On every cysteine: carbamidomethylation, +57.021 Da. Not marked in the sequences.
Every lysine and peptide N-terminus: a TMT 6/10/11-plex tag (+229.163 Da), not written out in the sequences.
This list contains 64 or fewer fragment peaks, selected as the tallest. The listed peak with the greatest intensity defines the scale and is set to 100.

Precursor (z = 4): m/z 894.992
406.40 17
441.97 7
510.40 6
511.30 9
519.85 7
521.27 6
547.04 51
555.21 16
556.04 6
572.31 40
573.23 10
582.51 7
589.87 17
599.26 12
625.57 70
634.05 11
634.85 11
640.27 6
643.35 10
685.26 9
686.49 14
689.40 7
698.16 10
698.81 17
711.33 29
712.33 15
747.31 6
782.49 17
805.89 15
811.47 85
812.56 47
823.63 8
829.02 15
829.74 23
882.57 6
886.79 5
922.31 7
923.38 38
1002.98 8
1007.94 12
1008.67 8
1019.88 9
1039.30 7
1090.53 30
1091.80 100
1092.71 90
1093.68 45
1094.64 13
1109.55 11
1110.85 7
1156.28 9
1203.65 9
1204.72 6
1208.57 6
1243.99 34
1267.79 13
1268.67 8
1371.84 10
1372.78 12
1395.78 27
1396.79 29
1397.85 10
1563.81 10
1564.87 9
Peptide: GPQQAPTEASAQPAPEQPTVAGAAPIAPAAPVK (0.90)
Calculated mass: 3575.9353 Da
Intensity explained: 45%
Backbone bonds with an ion: 12 of 32
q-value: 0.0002
Protein: U3 small nucleolar RNA-associated protein 5 (PAPYR_4432, A0ABQ8UPP3)
Position in protein: 413-445
Species: Paratrimastix pyriformis
Residues whose order the peaks leave open: G1-Q4, P6-E8, S10-Q12, P13-A14, P15-A23, P25-I26, P28-A29, P31-K33
Explained peaks: 1091.80: y21^2 | 811.47: y6 | 547.04: y9^2 | 812.56: y6 M+1 | 572.31: y3 | 1396.79: b12 M+1 | 711.33: b5 | 1395.78: b12 | 406.40: y6^2 | 555.21: b9^2 or y3-NH3 | 712.33: b5 M+1 | 1007.94: b18^2 or y19^2 | 1109.55: b9 | 1563.81: b14 | 573.23: y3 M+1 | 643.35: y4 | 1564.87: b14 M+1 | 582.51: y10^2 | 441.97: y7^2 | 519.85: b8^2 | 640.27: b4 | 882.57: y7

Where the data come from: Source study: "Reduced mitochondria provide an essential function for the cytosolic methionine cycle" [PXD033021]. Origin (species): Paratrimastix pyriformis. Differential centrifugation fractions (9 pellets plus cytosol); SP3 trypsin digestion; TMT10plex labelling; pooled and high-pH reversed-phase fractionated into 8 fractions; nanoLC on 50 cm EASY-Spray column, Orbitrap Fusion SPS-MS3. Recorded for this sample: material: cells; tmt channels: differential centrifugation subcellular fractions (LOPIT). Protease used: trypsin. Fragmentation by CID; spectra measured on Orbitrap Fusion. The fragment scans are low resolution (about ±0.5 m/z).